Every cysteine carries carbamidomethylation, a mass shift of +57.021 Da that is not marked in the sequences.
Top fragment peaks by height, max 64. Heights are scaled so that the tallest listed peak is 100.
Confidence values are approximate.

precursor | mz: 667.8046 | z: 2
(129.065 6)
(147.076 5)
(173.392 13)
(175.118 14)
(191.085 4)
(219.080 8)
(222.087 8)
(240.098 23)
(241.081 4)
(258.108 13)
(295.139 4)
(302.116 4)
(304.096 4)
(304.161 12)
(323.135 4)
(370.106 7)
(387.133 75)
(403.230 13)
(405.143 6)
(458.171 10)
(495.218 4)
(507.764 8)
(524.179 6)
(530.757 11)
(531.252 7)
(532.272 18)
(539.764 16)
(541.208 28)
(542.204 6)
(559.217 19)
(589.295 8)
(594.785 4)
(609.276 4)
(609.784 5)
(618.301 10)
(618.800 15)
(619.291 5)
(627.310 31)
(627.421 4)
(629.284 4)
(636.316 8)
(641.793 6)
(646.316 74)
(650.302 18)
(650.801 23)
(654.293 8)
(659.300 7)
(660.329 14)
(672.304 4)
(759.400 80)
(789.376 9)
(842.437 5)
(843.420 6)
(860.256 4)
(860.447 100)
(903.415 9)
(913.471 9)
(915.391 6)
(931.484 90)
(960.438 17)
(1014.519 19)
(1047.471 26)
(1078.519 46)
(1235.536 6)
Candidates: {"VGMSGNEADQ[Deamidated]VAR": 0.85}
Molecular formula: C52H87N17O22S | Error: +1.1 ppm | Explained intensity: 11% | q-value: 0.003 | Neutral mass: 1333.595 Da | Stretches of unproven order: G2-M3, D9-A12
Fragment matches: 175.118 [y1]; 589.295 [y5]; 659.300 [parent-NH3²⁺]; 660.329 [y6]; 789.376 [y7]; 903.415 [y8]; 960.438 [y9]; 1047.471 [y10]; 1235.536 [y12]

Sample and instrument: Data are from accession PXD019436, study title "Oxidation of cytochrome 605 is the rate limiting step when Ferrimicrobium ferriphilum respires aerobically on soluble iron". Taxonomy: Ferrimicrobium acidiphilum DSM 19497. Recorded for this sample: run type: fraction series; strain: DSM 19497; material: cells; fraction: basic reverse phase fraction 02. The peptides result from digestion with trypsin. Instrument and fragmentation method: Orbitrap Fusion, HCD.